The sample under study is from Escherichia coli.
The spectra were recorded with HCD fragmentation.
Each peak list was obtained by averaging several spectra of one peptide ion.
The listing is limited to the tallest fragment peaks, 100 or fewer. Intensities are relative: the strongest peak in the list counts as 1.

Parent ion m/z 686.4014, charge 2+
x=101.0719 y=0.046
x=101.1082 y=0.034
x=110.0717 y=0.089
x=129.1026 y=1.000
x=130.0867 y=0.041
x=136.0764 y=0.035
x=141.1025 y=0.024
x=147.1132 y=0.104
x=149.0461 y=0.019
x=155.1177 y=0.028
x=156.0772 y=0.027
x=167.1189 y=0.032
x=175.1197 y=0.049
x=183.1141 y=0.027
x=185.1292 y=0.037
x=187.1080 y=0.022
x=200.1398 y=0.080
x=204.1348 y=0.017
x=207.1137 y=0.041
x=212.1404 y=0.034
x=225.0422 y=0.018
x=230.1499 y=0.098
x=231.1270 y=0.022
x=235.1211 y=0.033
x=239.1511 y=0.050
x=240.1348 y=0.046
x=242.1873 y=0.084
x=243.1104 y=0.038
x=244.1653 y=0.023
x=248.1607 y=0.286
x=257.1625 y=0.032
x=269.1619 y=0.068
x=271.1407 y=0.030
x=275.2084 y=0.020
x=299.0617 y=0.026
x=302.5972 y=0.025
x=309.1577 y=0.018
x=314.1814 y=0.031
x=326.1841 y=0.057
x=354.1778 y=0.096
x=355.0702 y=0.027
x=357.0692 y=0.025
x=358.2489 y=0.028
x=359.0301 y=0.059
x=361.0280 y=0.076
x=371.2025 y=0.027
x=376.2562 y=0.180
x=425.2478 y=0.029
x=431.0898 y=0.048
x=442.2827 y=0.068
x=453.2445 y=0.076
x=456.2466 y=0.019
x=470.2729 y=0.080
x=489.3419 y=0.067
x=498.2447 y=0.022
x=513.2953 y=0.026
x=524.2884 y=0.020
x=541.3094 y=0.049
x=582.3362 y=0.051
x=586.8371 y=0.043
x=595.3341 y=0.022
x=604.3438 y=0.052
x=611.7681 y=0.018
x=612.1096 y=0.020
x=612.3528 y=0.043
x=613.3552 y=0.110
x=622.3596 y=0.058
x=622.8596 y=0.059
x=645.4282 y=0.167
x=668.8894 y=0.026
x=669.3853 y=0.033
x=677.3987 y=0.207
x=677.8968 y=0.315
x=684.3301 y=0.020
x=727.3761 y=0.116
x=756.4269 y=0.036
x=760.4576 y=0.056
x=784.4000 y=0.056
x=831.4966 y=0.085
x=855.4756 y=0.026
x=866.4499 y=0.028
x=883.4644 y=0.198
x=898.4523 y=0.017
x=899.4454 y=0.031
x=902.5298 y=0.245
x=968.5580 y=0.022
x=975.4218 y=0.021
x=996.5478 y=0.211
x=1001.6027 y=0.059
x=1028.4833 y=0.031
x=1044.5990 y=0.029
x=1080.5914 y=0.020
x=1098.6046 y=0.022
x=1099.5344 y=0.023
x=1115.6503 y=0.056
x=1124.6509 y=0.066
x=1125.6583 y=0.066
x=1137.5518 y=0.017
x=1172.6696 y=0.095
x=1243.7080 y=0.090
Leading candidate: KAGNVAADGVIKTK
Conf.: very high
Lower-ranked matches: none close
Mods: none
Chemical formula: C59H106N18O19
Theoretical neutral mass: 1370.7882 Da
Matched intensity: 77%
Bonds covered: 13 of 13
Taxon: Escherichia coli
Assignments: 129.1026 = y1-H2O | 677.8968 = precursor-NH3++ | 248.1607 = y2 | 902.5298 = y9 | 996.5478 = b11 | 677.3987 = precursor-H2O++ | 883.4644 = b10 | 376.2562 = y3 | 645.4282 = y6 | 727.3761 = b8 | 613.3552 = b13++ | 147.1132 = y1 | 230.1499 = y2-H2O | 354.1778 = b4-NH3 | 1172.6696 = y12 | 1243.7080 = y13 | 831.4966 = y8 | 242.1873 = internal-IK | 200.1398 = b2 | 470.2729 = b5 | 453.2445 = b5-NH3 | 442.2827 = a5 | 489.3419 = y4 | 1125.6583 = b12 M+1 | 1124.6509 = b12 | 1001.6027 = y10 | 622.8596 = y13++ M+1 | 622.3596 = y13++ | 784.4000 = b9 | 1115.6503 = y11 | 760.4576 = y7 | 604.3438 = b13-H2O++ | 239.1511 = b3-H2O | 541.3094 = b6 | 240.1348 = b3-NH3 | 586.8371 = y12++ | 612.3528 = b7 | 130.0867 = y1-NH3 | 243.1104 = internal-AGN | 101.1082 = a1 | 257.1625 = b3 | 271.1407 = internal-GNV | 358.2489 = y3-H2O | 866.4499 = b10-NH3 | 183.1141 = b2-NH3 | 371.2025 = b4 | 855.4756 = a10 | 1098.6046 = y11-NH3 | 968.5580 = a11 | 524.2884 = b6-NH3